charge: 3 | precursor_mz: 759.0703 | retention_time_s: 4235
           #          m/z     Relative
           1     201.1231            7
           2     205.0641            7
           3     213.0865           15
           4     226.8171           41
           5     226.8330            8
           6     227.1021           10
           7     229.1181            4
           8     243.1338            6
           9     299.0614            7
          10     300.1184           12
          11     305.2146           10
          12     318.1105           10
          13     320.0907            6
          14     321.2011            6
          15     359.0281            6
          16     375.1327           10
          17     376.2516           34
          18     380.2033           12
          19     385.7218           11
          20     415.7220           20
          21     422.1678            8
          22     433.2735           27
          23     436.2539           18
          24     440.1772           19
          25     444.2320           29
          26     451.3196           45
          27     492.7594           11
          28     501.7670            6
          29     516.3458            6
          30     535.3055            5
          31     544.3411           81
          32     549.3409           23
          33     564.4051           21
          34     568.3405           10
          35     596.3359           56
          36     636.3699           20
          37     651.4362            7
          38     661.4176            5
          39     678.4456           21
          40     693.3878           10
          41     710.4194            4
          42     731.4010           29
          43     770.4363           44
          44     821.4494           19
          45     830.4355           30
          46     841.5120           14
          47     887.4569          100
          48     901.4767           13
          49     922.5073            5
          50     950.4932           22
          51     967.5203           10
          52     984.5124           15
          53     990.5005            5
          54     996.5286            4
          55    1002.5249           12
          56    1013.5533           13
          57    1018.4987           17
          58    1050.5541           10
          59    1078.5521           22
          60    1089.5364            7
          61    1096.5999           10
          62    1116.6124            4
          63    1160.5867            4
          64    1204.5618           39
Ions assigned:
whole tag: 305.21
M[+15.9949]GD internal: 320.09
b1: 376.25
y1: 451.32
a3: 516.35
b3: 544.34
y2: 564.41
y3-NH3: 661.42
y3: 678.45
b5: 770.44
y4: 841.51
b6: 901.48
b7-H2O: 984.51
y6-NH3: 996.53
b7: 1002.52
y6: 1013.55
y7-CH4SO: 1096.60
y7: 1160.59
Candidates:
1. [+304.2071]-APAPEMTIM[+15.9949]GDYNLK[+304.2071] 0.99
Modified residues: a TMTpro tag on the N-terminus, oxidation on M9 and a TMTpro tag on K15
Molecular formula: C88[13C]14H165N19[15N]4O30S2
Monoisotopic mass: 2274.1885 Da
Precursor error: +0.2 ppm
Intensity explained: 32%
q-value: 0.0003
Protein: Outer membrane beta-barrel domain-containing protein (Bd0828, Q6MPM0)
Location: 123-137
Observed mass: 2274.189 Da

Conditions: The sample under study is from Bdellovibrio bacteriovorus HD100. The protease here was trypsin. Measurements were performed with Orbitrap Fusion Lumos as the instrument.